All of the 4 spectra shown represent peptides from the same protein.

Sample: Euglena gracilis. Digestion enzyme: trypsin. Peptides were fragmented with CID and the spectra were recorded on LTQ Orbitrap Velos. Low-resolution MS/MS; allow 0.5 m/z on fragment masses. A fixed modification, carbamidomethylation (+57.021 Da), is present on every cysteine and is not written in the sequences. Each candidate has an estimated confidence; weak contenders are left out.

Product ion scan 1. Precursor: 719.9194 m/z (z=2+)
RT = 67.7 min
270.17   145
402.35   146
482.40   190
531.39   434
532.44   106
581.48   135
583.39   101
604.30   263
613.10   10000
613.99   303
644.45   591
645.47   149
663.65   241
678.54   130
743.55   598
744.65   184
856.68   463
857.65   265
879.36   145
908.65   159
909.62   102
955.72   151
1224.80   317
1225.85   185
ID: LTPGDVLVLENLR [firm]
Annotation:
270.17   145 "unknown"
402.35   146 "y3"
482.40   190 "unknown"
531.39   434 "y4"
532.44   106 "y4 isotope"
581.48   135 "unknown"
583.39   101 "b6"
604.30   263 "unknown"
613.10   10000 "y11++"
613.99   303 "unknown"
644.45   591 "y5"
645.47   149 "y5 isotope"
663.65   241 "y12++"
678.54   130 "unknown"
743.55   598 "y6"
744.65   184 "y6 isotope"
856.68   463 "y7"
857.65   265 "y7 isotope"
879.36   145 "unknown"
908.65   159 "b9"
909.62   102 "b9 isotope"
955.72   151 "unknown"
1224.80   317 "y11"
1225.85   185 "y11 isotope"

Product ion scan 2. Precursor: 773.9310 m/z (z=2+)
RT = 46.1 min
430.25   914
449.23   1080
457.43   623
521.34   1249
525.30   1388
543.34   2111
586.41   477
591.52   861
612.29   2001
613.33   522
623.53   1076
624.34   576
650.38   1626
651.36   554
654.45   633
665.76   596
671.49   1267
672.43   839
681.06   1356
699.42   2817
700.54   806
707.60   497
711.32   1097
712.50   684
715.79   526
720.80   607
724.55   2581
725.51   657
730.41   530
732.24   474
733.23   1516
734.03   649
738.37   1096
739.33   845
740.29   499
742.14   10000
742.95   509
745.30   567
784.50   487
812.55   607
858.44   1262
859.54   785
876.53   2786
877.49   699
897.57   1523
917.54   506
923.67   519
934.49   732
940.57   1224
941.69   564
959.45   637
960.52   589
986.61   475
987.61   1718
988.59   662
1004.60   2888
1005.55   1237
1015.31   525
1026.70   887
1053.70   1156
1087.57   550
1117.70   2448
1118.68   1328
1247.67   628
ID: VSDKIQLLENM[+15.9949]LK [firm]
Annotation:
430.25   914 "b4"
449.23   1080 "unknown"
457.43   623 "unknown"
521.34   1249 "y4"
525.30   1388 "b5-H2O"
543.34   2111 "b5"
586.41   477 "unknown"
591.52   861 "unknown"
612.29   2001 "unknown"
613.33   522 "unknown"
623.53   1076 "y10++"
624.34   576 "unknown"
650.38   1626 "y5"
651.36   554 "y5 isotope"
654.45   633 "b6-NH3"
665.76   596 "unknown"
671.49   1267 "b6"
672.43   839 "unknown"
681.06   1356 "y11++"
699.42   2817 "unknown"
700.54   806 "unknown"
707.60   497 "unknown"
711.32   1097 "unknown"
712.50   684 "unknown"
715.79   526 "unknown"
720.80   607 "unknown"
724.55   2581 "y12++"
725.51   657 "unknown"
730.41   530 "unknown"
732.24   474 "unknown"
733.23   1516 "unknown"
734.03   649 "unknown"
738.37   1096 "unknown"
739.33   845 "unknown"
740.29   499 "unknown"
742.14   10000 "unknown"
742.95   509 "unknown"
745.30   567 "unknown"
784.50   487 "b7"
812.55   607 "unknown"
858.44   1262 "unknown"
859.54   785 "unknown"
876.53   2786 "y7"
877.49   699 "y7 isotope"
897.57   1523 "b8"
917.54   506 "unknown"
923.67   519 "unknown"
934.49   732 "unknown"
940.57   1224 "unknown"
941.69   564 "unknown"
959.45   637 "unknown"
960.52   589 "unknown"
986.61   475 "y8-H2O"
987.61   1718 "y8-NH3"
988.59   662 "y8-NH3 isotope"
1004.60   2888 "y8"
1005.55   1237 "y8 isotope"
1015.31   525 "unknown"
1026.70   887 "b9"
1053.70   1156 "unknown"
1087.57   550 "unknown"
1117.70   2448 "y9"
1118.68   1328 "y9 isotope"
1247.67   628 "unknown"

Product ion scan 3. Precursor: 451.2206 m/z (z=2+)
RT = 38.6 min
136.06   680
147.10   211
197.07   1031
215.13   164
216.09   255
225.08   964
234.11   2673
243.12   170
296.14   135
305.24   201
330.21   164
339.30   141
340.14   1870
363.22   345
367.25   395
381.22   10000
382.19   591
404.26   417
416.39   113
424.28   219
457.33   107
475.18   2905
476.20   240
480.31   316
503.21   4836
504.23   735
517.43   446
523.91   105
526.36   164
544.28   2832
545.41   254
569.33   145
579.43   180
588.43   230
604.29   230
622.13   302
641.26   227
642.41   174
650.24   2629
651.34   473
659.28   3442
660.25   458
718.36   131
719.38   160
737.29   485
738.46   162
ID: EIDYFSK [firm]
Annotation:
136.06   680 "imm Y"
147.10   211 "y1"
197.07   1031 "unknown"
215.13   164 "unknown"
216.09   255 "y2-H2O"
225.08   964 "b2-H2O"
234.11   2673 "y2"
243.12   170 "unknown"
296.14   135 "unknown"
305.24   201 "unknown"
330.21   164 "unknown"
339.30   141 "unknown"
340.14   1870 "b3-H2O"
363.22   345 "y3-H2O"
367.25   395 "unknown"
381.22   10000 "y3"
382.19   591 "y3 isotope"
404.26   417 "unknown"
416.39   113 "unknown"
424.28   219 "unknown"
457.33   107 "unknown"
475.18   2905 "unknown"
476.20   240 "unknown"
480.31   316 "unknown"
503.21   4836 "b4-H2O"
504.23   735 "b4-H2O isotope"
517.43   446 "unknown"
523.91   105 "unknown"
526.36   164 "unknown"
544.28   2832 "y4"
545.41   254 "y4 isotope"
569.33   145 "unknown"
579.43   180 "unknown"
588.43   230 "unknown"
604.29   230 "unknown"
622.13   302 "unknown"
641.26   227 "y5-H2O"
642.41   174 "unknown"
650.24   2629 "b5-H2O"
651.34   473 "b5-H2O isotope"
659.28   3442 "y5"
660.25   458 "y5 isotope"
718.36   131 "unknown"
719.38   160 "unknown"
737.29   485 "b6-H2O"
738.46   162 "b6-H2O isotope"

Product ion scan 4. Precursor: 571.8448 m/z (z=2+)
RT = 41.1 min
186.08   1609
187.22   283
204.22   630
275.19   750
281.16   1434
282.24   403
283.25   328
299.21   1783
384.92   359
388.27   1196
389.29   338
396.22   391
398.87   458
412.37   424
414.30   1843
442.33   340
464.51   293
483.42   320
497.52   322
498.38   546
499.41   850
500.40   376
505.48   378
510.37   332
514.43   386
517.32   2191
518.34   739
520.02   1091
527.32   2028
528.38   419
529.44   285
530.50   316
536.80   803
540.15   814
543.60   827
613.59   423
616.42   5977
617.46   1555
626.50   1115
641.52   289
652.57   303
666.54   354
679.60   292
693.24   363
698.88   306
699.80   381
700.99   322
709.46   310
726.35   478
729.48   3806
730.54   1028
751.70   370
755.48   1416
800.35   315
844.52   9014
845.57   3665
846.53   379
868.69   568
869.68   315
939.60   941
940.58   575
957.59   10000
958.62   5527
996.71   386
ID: GKIDIVELAGK [firm]
Annotation:
186.08   1609 "b2"
187.22   283 "unknown"
204.22   630 "y2"
275.19   750 "y3"
281.16   1434 "b3-H2O"
282.24   403 "unknown"
283.25   328 "unknown"
299.21   1783 "b3"
384.92   359 "unknown"
388.27   1196 "y4"
389.29   338 "y4 isotope"
396.22   391 "b4-H2O"
398.87   458 "unknown"
412.37   424 "unknown"
414.30   1843 "b4"
442.33   340 "unknown"
464.51   293 "unknown"
483.42   320 "unknown"
497.52   322 "unknown"
498.38   546 "unknown"
499.41   850 "unknown"
500.40   376 "unknown"
505.48   378 "unknown"
510.37   332 "b5-NH3"
514.43   386 "unknown"
517.32   2191 "y5"
518.34   739 "y5 isotope"
520.02   1091 "unknown"
527.32   2028 "b5"
528.38   419 "b5 isotope"
529.44   285 "unknown"
530.50   316 "unknown"
536.80   803 "unknown"
540.15   814 "unknown"
543.60   827 "y10++"
613.59   423 "unknown"
616.42   5977 "y6"
617.46   1555 "y6 isotope"
626.50   1115 "b6"
641.52   289 "unknown"
652.57   303 "unknown"
666.54   354 "unknown"
679.60   292 "unknown"
693.24   363 "unknown"
698.88   306 "unknown"
699.80   381 "unknown"
700.99   322 "unknown"
709.46   310 "unknown"
726.35   478 "unknown"
729.48   3806 "y7"
730.54   1028 "y7 isotope"
751.70   370 "unknown"
755.48   1416 "b7"
800.35   315 "unknown"
844.52   9014 "y8"
845.57   3665 "y8 isotope"
846.53   379 "unknown"
868.69   568 "unknown"
869.68   315 "unknown"
939.60   941 "b9"
940.58   575 "unknown"
957.59   10000 "y9"
958.62   5527 "y9 isotope"
996.71   386 "b10"

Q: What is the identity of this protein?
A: Phosphoglycerate kinase (PGKS, Q66PT2).

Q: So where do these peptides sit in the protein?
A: LTPGDVLVLENLR (111-123), EIDYFSK (184-190), VSDKIQLLENMLK (208-220), GKIDIVELAGK (257-267).

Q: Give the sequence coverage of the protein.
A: 44 out of 414 residues (11%).